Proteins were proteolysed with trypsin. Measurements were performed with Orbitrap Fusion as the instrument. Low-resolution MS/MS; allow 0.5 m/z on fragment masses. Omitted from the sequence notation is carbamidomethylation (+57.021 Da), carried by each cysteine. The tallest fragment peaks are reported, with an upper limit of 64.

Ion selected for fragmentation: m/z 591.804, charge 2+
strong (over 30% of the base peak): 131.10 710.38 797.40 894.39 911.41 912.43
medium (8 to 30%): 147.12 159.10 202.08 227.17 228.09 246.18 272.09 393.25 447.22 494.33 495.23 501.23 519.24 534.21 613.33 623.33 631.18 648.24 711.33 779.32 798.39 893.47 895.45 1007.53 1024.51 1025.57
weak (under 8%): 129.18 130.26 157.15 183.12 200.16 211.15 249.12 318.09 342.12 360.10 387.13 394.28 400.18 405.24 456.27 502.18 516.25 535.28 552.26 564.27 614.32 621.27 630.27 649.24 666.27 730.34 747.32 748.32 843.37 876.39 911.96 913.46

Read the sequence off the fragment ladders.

The precursor is at m/z 591.804, its charge is 2+, and its neutral mass is 1181.593 Da.

y series from the C-terminal end, starting value H2O + H+ (19.018):
y1 147.12: +128.10 = K/Q
y2 246.18: +99.06 = V
y3 393.25: +147.07 = F
y4 494.33: +101.08 = T
y5 623.33: +129.00 = E
y6 710.38: +87.05 = S
y7 797.40: +87.02 = S
y8 911.41: +114.01 = N
y9 1024.51: +113.10 = L/I
Interval from the last y ion to the full peptide (MH+): 158.09 = possibly A + S, or G + T (order not shown)

The b ions, taken from the N-terminus, build up from a proton (1.007):
b2 159.10: +158.09 = possibly A + S, or G + T (order not shown)
b3 272.09: +112.99 = L/I

Putting the steps together: <gap 158.09>LNSSETFV(K/Q). This is not a full sequence. Any L could be I.

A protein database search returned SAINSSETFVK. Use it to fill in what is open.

SA weighs 158.069, for the gap of 158.09.
The peptide's calculated mass is 1181.593 Da.

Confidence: 99%
Explained peaks:
y(1)-H2O: 129.18
a(2): 131.10
y(1): 147.12
b(2): 159.10
y(2)-H2O: 228.09
y(2): 246.18
b(3): 272.09
y(3): 393.25
y(8)-H2O++: 447.22
y(4): 494.33
y(4) isotope: 495.23
y(5): 623.33
y(6): 710.38
y(6) isotope: 711.33
y(7)-H2O: 779.32
y(7): 797.40
y(7) isotope: 798.39
y(8)-H2O: 893.47
y(8)-NH3: 894.39
y(8)-NH3 isotope: 895.45
y(8): 911.41
y(9)-NH3: 1007.53
y(9): 1024.51
y(9) isotope: 1025.57